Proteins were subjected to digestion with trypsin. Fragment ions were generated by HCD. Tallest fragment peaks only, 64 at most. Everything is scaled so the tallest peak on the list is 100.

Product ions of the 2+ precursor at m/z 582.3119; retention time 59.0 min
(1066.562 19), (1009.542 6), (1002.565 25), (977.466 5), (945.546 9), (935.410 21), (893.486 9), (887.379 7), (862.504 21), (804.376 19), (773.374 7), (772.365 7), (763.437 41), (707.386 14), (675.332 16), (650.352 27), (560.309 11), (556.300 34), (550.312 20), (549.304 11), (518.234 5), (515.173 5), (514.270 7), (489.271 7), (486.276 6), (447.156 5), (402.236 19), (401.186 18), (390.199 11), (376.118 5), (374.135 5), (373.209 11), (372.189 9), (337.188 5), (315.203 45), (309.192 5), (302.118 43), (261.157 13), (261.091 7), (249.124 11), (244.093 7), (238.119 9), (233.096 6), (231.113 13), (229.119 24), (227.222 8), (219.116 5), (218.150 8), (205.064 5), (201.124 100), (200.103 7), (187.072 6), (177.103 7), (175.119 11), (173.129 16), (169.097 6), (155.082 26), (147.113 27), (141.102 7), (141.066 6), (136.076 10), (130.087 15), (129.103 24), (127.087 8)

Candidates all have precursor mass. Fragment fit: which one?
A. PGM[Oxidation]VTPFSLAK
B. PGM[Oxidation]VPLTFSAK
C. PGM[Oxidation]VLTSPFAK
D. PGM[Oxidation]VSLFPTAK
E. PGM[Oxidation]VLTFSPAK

E, that is, PGM[Oxidation]VLTFSPAK. For the b and y ions, the match counts are 9 for A, 9 for B, 12 for C, 9 for D and 14 for E.

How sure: 99%
Annotation:
* 127.087 = a2
* 129.103 = y1-H2O
* 130.087 = y1-NH3
* 141.102 = internal-PA-CO
* 147.113 = y1
* 155.082 = b2
* 169.097 = internal-PA
* 201.124 = y2-NH3
* 205.064 = internal-GM[Oxidation]
* 218.150 = y2
* 231.113 = internal-TF-H2O
* 238.119 = b3-CH4SO
* 249.124 = internal-TF
* 302.118 = b3
* 315.203 = y3
* 337.188 = b4-CH4SO
* 401.186 = b4
* 402.236 = y4
* 486.276 = a5
* 514.270 = b5
* 549.304 = y5
* 550.312 = precursor-CH4SO^2+
* 650.352 = y6
* 763.437 = y7
* 862.504 = y8
* 945.546 = y9-CH4SO
* 1002.565 = y10-CH4SO
* 1009.542 = y9
* 1066.562 = y10